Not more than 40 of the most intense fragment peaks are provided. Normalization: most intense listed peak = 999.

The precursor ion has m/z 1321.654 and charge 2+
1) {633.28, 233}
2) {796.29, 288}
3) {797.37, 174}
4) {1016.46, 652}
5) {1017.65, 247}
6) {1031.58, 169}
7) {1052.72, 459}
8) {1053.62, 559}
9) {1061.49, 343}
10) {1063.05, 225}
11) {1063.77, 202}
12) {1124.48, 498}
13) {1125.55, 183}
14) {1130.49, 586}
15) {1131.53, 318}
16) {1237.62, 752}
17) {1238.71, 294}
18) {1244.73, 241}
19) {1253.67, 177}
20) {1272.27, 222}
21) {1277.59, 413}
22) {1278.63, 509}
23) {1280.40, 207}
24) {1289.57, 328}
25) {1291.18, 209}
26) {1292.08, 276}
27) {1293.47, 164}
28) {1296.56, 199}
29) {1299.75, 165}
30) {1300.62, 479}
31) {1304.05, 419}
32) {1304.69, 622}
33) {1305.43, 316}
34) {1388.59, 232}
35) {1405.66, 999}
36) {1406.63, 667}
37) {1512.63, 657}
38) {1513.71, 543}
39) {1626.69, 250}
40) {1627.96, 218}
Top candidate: (+43.01)-GLYQQYQEAIQFNPGDLTLSEGK, 0.40; else something unlisted, 0.60
Precursor neutral mass: 2641.293 Da
Peak labels:
y10: 1016.46
y11 +N: 1130.49
y12 +F: 1277.59
y13 +Q: 1405.66
b5: 633.28
b6 +Y: 796.29
b9 +QEA: 1124.48
b10 +I: 1237.62
b12 +QF: 1512.63
b13 +N: 1626.69
y13-NH3: 1388.59
b6 isotope: 797.37
y10 isotope: 1017.65
b9 isotope: 1125.55
y11 isotope: 1131.53
b10 isotope: 1238.71
y13 isotope: 1406.63
b12 isotope: 1513.71

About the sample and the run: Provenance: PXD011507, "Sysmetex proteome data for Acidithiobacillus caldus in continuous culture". The sample was sourced from Acidithiobacillus caldus. Sample details: strain: DSM 8584; genome: GCF_000175575.2; setting: axenic continuous culture, 38 °C; medium: Mackintosh basal salt medium with 5 mM potassium tetrathionate, pH 2.0. The peptides result from digestion with trypsin. Spectra were acquired by CID fragmentation; the instrument was LTQ Orbitrap Elite. Low-resolution MS/MS; allow 0.5 m/z on fragment masses.